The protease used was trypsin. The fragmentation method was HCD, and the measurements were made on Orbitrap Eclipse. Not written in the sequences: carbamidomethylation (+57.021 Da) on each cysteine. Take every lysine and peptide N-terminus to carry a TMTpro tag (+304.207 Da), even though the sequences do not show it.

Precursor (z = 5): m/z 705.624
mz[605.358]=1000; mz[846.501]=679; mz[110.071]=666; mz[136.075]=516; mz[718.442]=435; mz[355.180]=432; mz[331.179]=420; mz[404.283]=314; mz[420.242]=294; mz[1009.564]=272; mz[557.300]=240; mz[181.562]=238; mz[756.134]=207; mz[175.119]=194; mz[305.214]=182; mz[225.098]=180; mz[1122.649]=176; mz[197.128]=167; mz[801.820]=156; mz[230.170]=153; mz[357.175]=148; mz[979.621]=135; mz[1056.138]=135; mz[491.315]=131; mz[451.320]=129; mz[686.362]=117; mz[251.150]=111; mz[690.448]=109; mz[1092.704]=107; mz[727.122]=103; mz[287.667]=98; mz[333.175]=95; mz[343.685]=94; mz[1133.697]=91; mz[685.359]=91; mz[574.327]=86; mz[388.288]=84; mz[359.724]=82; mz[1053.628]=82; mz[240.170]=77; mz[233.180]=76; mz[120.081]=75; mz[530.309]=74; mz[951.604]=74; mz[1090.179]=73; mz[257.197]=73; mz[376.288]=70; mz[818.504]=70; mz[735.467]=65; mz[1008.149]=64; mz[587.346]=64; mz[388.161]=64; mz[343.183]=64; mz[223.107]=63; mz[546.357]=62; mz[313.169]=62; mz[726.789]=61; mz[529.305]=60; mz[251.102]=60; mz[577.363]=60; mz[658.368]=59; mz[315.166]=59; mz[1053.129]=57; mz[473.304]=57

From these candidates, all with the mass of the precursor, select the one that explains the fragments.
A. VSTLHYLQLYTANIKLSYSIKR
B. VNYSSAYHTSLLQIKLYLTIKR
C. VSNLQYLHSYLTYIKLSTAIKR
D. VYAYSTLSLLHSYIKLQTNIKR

The answer is C. Number of matched b and y ions: 3 for A, 2 for B, 13 for C and 2 for D.

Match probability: 0.99
Labelled peaks:
  605.358 b3
  846.501 b5
  110.071 immonium H
  136.075 immonium Y
  718.442 b4
  404.283 b1
  1009.564 b6
  175.119 y1
  305.214 cleaved tag
  225.098 int. HS
  1122.649 b7
  979.621 y6
  491.315 b2
  251.150 int. LH
  690.448 a4
  1092.704 y7
  727.122 y13^3+ isotope
  951.604 y11^2+
  376.288 a1
  818.504 a5
  1008.149 y12^2+
  587.346 b3-H2O
  388.161 int. HSY
  223.107 int. SY-CO
  726.789 y13^3+
  251.102 int. SY
  577.363 a3
  315.166 int. SNL
  473.304 b2-H2O